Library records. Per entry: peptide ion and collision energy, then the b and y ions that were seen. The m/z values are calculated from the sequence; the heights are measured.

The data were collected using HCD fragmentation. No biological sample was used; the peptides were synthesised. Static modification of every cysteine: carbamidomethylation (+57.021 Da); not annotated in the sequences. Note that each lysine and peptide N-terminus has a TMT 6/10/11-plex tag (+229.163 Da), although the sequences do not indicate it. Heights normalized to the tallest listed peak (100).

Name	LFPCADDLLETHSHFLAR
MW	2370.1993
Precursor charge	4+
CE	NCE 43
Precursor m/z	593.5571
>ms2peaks
(175.119 12%)(y1)  (246.156 5%)(y2)  (322.187 1%)(y5++)
(343.254 57%)(b1)  (359.240 6%)(y3)  (365.703 1%)(y6++)
(434.233 6%)(y7++)  (484.757 4%)(y8++)  (490.323 100%)(b2)
(506.309 10%)(y4)  (549.278 2%)(y9++)  (587.375 1%)(b3)
(605.820 3%)(y10++)  (643.367 10%)(y5)  (730.399 18%)(y6)
(747.406 5%)(b4)  (867.458 7%)(y7)  (968.506 6%)(y8)
(1048.497 3%)(b7)  (1097.549 6%)(y9)  (1210.633 2%)(y10)

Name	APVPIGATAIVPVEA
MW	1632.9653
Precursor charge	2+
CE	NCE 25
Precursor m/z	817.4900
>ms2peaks
(219.098 8%)(y2)  (318.166 2%)(y3)  (415.219 98%)(y4)
(497.328 7%)(b3)  (514.287 17%)(y5)  (707.465 4%)(b5)
(835.524 3%)(b7)  (936.572 3%)(b8)  (1007.609 15%)(b9)
(1120.693 27%)(b10)  (1219.761 100%)(b11)

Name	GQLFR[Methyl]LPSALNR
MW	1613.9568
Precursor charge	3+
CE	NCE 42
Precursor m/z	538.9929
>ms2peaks
(175.119 56%)(y1)  (287.192 7%)(b1)  (289.162 3%)(y2)
(329.188 16%)(y6++)  (402.246 6%)(y3)  (415.250 55%)(b2)
(423.263 18%)(b5++)  (473.283 7%)(y4)  (479.805 6%)(b6++)
(528.334 60%)(b3)  (560.315 24%)(y5)  (571.848 31%)(b8++)
(600.864 7%)(y10++)  (607.366 33%)(b9++)  (657.368 100%)(y6)
(663.908 10%)(b10++)  (664.893 4%)(y11++)  (675.403 27%)(b4)
(770.452 31%)(y7)

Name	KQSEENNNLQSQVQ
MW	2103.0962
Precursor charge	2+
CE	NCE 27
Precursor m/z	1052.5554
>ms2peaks
(147.076 5%)(y1)  (246.145 12%)(y2)  (374.203 4%)(y3)
(461.235 9%)(y4)  (587.428 7%)(b1)  (589.294 8%)(y5)
(644.849 2%)(b7++)  (701.870 14%)(b8++)  (702.378 10%)(y6)
(715.487 5%)(b2)  (758.412 19%)(b9++)  (802.519 2%)(b3)
(822.441 47%)(b10++)  (865.957 24%)(b11++)  (929.987 65%)(b12++)
(931.561 5%)(b4)  (979.521 100%)(b13++)  (1060.604 6%)(b5)
(1174.647 3%)(b6)  (1288.690 3%)(b7)  (1402.733 5%)(b8)
(1515.817 6%)(b9)  (1643.875 4%)(b10)  (1730.907 1%)(b11)

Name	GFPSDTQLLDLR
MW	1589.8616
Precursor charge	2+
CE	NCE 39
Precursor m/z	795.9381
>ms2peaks
(175.119 18%)(y1)  (287.192 21%)(b1)  (288.203 100%)(y2)
(403.230 3%)(y3)  (434.260 25%)(b2)  (516.314 1%)(y4)
(531.313 1%)(b3)  (618.345 4%)(b4)  (629.398 2%)(y5)
(733.372 23%)(b5)  (757.457 1%)(y6)  (834.419 5%)(b6)
(858.504 18%)(y7)  (962.478 10%)(b7)  (973.531 2%)(y8)
(1060.563 2%)(y9)  (1075.562 5%)(b8)  (1157.616 12%)(y10)
(1188.646 2%)(b9)  (1303.673 10%)(b10)  (1304.684 7%)(y11)
(1416.757 2%)(b11)

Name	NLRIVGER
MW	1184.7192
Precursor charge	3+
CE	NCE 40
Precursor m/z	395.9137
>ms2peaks
(175.119 100%)(y1)  (181.095 2%)(y3++)  (304.162 3%)(y2)
(307.203 27%)(b3++)  (344.213 61%)(b1)  (361.183 39%)(y3)
(363.745 4%)(b4++)  (413.279 4%)(b5++)  (421.764 3%)(y7++)
(441.790 5%)(b6++)  (457.297 31%)(b2)  (460.251 43%)(y4)
(573.336 33%)(y5)

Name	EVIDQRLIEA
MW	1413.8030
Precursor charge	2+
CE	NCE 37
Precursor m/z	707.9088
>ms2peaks
(359.213 54%)(b1)  (458.281 44%)(b2)  (571.365 28%)(b3)
(601.367 6%)(y5)  (663.385 4%)(b9++)  (686.392 98%)(b4)
(729.425 100%)(y6)  (814.451 89%)(b5)  (844.452 24%)(y7)
(957.536 35%)(y8)  (1056.605 44%)(y9)

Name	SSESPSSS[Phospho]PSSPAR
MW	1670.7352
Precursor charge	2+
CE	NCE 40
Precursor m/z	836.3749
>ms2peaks
(175.119 46%)(y1)  (317.202 24%)(b1)  (343.209 30%)(y3)
(404.234 15%)(b2)  (430.241 12%)(y4)  (533.277 46%)(b3)
(614.326 100%)(y6)  (620.309 53%)(b4)  (804.394 27%)(b6)
(891.426 6%)(b7)

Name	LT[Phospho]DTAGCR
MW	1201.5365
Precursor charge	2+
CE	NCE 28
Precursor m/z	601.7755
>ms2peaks
(175.119 24%)(y1)  (343.254 24%)(b1)  (392.171 10%)(y3)
(463.208 10%)(y4)  (524.268 28%)(b2)  (564.256 100%)(y5)
(639.295 46%)(b3)  (679.283 66%)(y6)  (1028.432 9%)(b7)